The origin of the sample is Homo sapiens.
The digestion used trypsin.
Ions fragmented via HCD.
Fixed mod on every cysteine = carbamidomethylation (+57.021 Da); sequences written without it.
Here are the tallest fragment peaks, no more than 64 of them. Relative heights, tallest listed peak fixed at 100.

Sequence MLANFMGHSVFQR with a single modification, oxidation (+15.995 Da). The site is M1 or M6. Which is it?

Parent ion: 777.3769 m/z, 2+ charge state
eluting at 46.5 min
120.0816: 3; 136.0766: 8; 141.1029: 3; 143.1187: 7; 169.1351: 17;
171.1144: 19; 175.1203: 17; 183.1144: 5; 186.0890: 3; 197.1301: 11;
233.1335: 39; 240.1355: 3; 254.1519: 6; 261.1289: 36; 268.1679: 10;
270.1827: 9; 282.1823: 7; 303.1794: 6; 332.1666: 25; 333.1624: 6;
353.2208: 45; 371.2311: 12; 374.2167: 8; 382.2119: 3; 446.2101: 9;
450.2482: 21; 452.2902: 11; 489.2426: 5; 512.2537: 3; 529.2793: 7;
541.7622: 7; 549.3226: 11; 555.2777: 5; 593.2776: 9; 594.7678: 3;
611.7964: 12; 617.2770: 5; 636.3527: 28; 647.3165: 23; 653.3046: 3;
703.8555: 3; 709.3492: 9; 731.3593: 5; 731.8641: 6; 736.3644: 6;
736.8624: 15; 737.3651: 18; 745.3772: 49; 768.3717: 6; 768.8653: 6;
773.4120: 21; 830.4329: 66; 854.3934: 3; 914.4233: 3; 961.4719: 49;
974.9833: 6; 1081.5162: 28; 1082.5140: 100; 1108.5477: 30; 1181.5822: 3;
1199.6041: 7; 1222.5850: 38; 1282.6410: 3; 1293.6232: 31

The site turns out to be M1: M[Oxidation]LANFMGHSVFQR. When tested against b2 at 261.1289, y8 at 961.4719 and y10 at 1222.5850, the placement at M1 holds and the placement at M6 does not.

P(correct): 99%
Peak labels: y1 (175.1203); y2 (303.1794); y3 (450.2482); y4 (549.3226); y5 (636.3527); y6 (773.4120); y7 (830.4329); y8 (961.4719); y9 (1108.5477); y10 (1222.5850); y10^2 (611.7964); y11 (1293.6232); y11^2 (647.3165); y12^2 (703.8555); b2 (261.1289); b3 (332.1666); b4 (446.2101); b5 (593.2776); b2-CH4SO (197.1301); b3-CH4SO (268.1679); b4-CH4SO (382.2119); b5-CH4SO (529.2793); a2 (233.1335); parent-CH4SO^2 (745.3772); parent-H2O^2 (768.3717); parent-NH3^2 (768.8653); int AN (186.0890); immonium F (120.0816)